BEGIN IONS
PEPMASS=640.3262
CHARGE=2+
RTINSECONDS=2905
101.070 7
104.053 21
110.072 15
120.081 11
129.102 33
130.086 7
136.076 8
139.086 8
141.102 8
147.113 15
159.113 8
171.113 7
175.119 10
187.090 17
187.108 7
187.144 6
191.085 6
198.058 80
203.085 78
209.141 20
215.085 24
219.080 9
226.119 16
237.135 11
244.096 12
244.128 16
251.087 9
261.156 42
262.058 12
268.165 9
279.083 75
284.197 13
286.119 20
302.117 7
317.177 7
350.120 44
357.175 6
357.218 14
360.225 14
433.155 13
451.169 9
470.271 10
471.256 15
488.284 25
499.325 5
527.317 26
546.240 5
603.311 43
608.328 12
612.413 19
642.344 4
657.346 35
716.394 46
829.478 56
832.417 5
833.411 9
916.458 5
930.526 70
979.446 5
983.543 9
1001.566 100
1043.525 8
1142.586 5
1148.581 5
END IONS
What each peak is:
  147.113 y1 +K
  261.156 y2 +N
  360.225 y3 +V
  488.284 y4 +Q
  603.311 y5 +D
  716.394 y6 +L
  829.478 y7 +L
  930.526 y8 +T
  1001.566 y9 +A
  279.083 b2 +MM[Oxidation]
  350.120 b3 +A
  451.169 b4 +T
  129.102 y1-H2O
  130.086 y1-NH3
  244.128 y2-NH3
  470.271 y4-H2O
  471.256 y4-NH3
  215.085 b2-CH4SO
  433.155 b4-H2O
  546.240 b5-H2O
  251.087 a2
  608.328 precursor-CH4SO²⁺
  191.085 M[Oxidation]A-CO internal
  219.080 M[Oxidation]A internal
  357.175 LDQ internal
  101.070 imm. Q
  104.053 imm. M
Rank 1: MM[Oxidation]ATLLDQVNK
Conf.: more likely than not, 65%
Alternative assignments: M[Oxidation]MATLLDQVNK - less likely, 30%
Protein: Hsp90 chaperone protein kinase-targeting subunit (SMACR_01906, A0A8S8ZTC9) | Position in protein: 127-137 | Species: Sordaria macrospora | Measured neutral mass: 1278.638 Da

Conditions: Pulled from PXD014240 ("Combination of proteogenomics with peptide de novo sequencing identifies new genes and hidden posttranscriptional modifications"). Sample from Sordaria macrospora. Experimental condition: strain: R19027 (wild type); genotype: wild type; genome: PRJNA391581; material: mycelium; time: 7 days; medium: BMM liquid medium; method: trypsin digestion, pH 8. Peptides were generated by digestion with trypsin.